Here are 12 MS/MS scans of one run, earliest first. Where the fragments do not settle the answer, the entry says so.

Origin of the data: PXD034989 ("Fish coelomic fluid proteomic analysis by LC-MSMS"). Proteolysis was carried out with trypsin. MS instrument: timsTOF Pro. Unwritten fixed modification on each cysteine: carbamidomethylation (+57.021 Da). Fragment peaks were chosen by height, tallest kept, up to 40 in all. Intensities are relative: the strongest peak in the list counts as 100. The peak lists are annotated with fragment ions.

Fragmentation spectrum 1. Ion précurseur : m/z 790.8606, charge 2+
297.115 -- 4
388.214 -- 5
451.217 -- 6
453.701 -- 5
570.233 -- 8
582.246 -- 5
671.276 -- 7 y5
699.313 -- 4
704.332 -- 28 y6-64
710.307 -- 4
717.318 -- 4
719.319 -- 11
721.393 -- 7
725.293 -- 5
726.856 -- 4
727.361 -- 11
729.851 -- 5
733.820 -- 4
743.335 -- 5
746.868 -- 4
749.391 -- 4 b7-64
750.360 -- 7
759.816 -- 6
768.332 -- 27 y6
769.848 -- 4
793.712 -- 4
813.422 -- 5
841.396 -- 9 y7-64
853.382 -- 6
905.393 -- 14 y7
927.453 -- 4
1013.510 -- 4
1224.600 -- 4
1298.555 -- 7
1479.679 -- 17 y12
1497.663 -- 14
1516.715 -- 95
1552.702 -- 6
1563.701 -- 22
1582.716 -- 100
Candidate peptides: {"TSNLM(+15.99)LHPDFM(+15.99)SR": "fairly confident, 90%"}
Backbone bonds with an ion: 4 of 12
Residues whose order the peaks leave open: S2-L6, D9-R13

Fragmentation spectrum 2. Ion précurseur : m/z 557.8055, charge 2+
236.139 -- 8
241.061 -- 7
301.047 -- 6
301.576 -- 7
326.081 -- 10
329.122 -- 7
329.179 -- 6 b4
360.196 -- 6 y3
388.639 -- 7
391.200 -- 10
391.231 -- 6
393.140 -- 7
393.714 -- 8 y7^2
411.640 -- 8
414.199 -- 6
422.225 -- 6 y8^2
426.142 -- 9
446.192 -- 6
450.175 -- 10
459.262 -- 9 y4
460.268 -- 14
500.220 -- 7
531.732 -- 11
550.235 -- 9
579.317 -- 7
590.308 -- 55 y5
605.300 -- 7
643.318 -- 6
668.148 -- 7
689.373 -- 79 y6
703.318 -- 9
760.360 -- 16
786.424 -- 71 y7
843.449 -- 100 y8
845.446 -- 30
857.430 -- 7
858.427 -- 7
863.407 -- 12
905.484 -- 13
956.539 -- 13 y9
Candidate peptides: {"ASLGPVMVQGR": "confident, 99%"}
Backbone bonds with an ion: 7 of 10
Residues whose order the peaks leave open: A1-S2, Q9-R11

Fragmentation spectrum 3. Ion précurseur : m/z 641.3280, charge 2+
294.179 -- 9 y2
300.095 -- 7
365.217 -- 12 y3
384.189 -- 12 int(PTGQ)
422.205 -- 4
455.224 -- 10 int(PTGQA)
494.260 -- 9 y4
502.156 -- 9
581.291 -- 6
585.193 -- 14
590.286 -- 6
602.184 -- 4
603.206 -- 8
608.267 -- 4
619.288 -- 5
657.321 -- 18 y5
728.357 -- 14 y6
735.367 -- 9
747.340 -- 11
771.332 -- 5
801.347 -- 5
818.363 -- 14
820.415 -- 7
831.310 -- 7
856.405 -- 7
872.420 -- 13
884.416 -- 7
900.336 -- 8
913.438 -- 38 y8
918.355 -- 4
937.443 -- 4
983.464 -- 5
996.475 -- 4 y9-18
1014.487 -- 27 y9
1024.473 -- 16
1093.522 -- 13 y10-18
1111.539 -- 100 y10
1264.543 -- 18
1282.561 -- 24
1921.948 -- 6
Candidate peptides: {"AVPTGQAYEAFK": "confident, 99%"}
Backbone bonds with an ion: 8 of 11
Residues whose order the peaks leave open: A1-V2, G5-Q6, F11-K12
Further peaks fit a co-eluting peptide: SALQLYADQM(+15.99)K [z=2] - y3 422.205, y5 608.267, y6 771.332, y7 884.416

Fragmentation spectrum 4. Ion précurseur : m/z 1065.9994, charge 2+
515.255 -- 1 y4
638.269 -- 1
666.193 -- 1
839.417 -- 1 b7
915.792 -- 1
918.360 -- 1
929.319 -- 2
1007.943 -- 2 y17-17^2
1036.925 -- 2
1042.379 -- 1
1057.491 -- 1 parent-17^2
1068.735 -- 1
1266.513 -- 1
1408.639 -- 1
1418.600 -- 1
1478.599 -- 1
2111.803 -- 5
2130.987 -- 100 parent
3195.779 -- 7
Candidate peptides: {"VNNHLFNQDVSAYNNPER": "tentative, 60%"}

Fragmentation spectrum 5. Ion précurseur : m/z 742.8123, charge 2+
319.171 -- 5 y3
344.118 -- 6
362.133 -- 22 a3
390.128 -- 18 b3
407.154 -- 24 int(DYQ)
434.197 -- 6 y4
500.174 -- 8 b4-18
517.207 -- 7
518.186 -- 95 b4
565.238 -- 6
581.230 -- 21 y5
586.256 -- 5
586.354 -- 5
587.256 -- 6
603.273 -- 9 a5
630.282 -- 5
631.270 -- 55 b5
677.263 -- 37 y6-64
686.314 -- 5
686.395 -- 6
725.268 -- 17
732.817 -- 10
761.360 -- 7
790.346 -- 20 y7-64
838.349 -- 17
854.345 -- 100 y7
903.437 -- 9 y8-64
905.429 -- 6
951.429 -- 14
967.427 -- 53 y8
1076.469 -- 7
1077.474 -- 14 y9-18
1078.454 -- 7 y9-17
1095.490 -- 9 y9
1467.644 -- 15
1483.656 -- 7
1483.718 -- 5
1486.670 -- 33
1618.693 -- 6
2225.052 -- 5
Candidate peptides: {"(-17.03)-QDYQLLCM(+15.99)DGSR": "confident, 99%"}
Backbone bonds with an ion: 6 of 11
Residues whose order the peaks leave open: Q1-Y3, L6-C7, G10-R12

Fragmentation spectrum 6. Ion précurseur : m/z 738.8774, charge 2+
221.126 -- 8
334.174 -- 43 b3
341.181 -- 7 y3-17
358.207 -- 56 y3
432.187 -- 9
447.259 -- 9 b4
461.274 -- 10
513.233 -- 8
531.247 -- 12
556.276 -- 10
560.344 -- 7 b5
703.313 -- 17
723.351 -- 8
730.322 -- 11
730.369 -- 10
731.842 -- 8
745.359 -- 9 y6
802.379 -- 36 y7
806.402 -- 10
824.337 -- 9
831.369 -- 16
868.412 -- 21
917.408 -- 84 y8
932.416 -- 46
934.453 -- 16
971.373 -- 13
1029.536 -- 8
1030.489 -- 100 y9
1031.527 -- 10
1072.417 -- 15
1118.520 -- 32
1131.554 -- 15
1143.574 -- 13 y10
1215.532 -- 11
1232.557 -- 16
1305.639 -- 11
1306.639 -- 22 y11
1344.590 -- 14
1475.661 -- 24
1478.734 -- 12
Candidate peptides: {"AVYLLDGNSWPNK": "confident, 99%"}
Backbone bonds with an ion: 7 of 12
Residues whose order the peaks leave open: A1-V2, N8-W10, P11-K13

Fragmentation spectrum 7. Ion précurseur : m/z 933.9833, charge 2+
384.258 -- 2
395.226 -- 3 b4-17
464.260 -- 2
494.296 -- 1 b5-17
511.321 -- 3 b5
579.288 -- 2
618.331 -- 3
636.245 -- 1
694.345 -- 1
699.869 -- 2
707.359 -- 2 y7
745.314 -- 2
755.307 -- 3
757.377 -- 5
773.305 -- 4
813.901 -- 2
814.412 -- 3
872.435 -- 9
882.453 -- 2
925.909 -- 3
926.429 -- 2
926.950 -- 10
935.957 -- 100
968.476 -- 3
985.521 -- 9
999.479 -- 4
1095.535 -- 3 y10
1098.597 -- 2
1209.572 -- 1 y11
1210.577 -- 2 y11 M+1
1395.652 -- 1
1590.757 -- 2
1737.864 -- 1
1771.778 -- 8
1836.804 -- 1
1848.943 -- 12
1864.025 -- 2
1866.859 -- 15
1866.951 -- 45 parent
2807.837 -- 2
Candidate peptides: {"QLGIVFNQM(+15.99)ISDSAVTK": "tentative, 45%", "QLGLVFNQM(+15.99)ISDSAVTK": "tentative, 45%"}

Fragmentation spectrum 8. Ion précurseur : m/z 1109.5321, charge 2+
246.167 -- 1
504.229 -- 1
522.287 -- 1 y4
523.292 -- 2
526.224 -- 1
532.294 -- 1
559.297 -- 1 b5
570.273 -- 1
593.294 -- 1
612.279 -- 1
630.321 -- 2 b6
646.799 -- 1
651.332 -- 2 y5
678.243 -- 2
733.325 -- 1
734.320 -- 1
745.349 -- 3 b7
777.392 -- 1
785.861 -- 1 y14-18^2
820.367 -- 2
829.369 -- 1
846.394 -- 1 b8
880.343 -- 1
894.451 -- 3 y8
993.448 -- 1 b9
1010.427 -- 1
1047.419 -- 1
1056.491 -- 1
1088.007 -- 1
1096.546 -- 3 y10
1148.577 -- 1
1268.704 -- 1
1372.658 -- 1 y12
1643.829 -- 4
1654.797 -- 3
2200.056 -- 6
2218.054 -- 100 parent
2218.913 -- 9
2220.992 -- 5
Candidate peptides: {"ILATCADTFETTATAEFEVK": "fairly confident, 90%"}
Backbone bonds with an ion: 9 of 19
Residues whose order the peaks leave open: I1-C5, A13-A15, F17-K20

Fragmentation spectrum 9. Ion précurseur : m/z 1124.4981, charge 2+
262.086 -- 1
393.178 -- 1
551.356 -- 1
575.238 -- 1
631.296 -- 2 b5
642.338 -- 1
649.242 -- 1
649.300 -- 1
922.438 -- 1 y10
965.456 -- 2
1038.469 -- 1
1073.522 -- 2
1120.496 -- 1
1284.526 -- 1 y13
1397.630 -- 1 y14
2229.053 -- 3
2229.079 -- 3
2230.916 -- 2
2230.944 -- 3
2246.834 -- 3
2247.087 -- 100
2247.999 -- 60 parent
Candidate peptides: {"AMEWLGYLCSDGGTGTTDSVK": "tentative, 60%"}

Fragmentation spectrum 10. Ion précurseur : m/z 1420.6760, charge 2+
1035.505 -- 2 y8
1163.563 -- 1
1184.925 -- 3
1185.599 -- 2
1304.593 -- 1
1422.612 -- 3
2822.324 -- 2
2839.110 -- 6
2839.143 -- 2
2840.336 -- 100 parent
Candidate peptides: {"SDVDVAQFQNQAPEYLPLSEEFWK": "tentative, 60%"}

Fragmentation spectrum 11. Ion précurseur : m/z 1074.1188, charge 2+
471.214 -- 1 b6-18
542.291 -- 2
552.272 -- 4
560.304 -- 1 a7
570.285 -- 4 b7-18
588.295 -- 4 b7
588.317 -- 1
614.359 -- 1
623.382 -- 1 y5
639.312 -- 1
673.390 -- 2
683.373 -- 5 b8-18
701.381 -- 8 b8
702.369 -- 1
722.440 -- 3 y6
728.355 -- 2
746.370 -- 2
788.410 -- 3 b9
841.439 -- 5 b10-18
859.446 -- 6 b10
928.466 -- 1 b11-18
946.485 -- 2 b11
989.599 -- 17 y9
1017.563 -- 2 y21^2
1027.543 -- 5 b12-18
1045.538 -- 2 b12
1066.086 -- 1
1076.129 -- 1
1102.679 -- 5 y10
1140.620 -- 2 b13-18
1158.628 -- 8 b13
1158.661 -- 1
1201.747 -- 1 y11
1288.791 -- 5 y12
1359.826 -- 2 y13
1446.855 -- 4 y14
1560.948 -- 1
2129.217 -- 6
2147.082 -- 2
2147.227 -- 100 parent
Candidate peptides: {"LSSGGSVLSASVLPGLVYSILK": "fairly confident, 90%"}
Backbone bonds with an ion: 10 of 21
Residues whose order the peaks leave open: S2-V7, P14-L16, Y18-K22

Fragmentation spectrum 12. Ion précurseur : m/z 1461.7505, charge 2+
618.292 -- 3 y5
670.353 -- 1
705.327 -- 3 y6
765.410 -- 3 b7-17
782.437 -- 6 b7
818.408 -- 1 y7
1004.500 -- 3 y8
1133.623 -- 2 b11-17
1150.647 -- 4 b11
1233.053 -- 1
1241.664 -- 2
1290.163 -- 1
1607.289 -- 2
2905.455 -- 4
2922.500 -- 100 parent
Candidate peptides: {"DNVLINLPASIPDSLDQLWLSGNNWK": "tentative, 60%"}